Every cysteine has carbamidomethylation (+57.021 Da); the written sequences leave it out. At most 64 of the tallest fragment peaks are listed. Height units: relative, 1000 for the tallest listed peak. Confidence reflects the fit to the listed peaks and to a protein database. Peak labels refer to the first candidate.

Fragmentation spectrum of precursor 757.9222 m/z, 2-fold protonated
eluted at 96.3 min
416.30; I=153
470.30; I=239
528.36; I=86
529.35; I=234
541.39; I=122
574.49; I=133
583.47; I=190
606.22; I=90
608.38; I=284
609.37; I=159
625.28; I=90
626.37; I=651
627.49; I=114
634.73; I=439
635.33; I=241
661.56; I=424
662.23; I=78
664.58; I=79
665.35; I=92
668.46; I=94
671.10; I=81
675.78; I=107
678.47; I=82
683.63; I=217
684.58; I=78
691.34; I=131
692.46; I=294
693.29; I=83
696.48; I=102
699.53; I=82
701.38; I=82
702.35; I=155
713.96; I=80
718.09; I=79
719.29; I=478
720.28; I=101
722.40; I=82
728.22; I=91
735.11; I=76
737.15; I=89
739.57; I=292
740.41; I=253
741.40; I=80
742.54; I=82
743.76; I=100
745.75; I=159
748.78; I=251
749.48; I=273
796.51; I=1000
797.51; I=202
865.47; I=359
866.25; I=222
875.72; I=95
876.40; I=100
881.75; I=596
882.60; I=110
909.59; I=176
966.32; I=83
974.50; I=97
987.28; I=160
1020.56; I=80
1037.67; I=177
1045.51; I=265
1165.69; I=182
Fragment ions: y4 470.30 | y5 +A 541.39 | y7 +GT 699.53 | y8 +P 796.51 | y9 +L 909.59 | y10 +Q 1037.67 | y11 +Q 1165.69 | y11++ 583.47 | b4 606.22 | b5 +L 719.29 | b8 +PGT 974.50 | b9 +A 1045.51 | b5-H2O 701.38 | b5-NH3 702.35 | a5 691.34 | b5 iso1 720.28 | y8 iso1 797.51
Rank 1: WYQQLPGTAPKLL 0.99
Modified residues: none
Mass error: +0.4 ppm
Explained intensity: 32%
Bonds covered: 7 of 12

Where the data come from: Sample source (organism): Homo sapiens. Conditions of this sample: method: Orbitrap Fusion Lumos, chymotrypsin digest, CID. The digestion used chymotrypsin. Fragmented using CID. Low-resolution MS/MS; allow 0.5 m/z on fragment masses.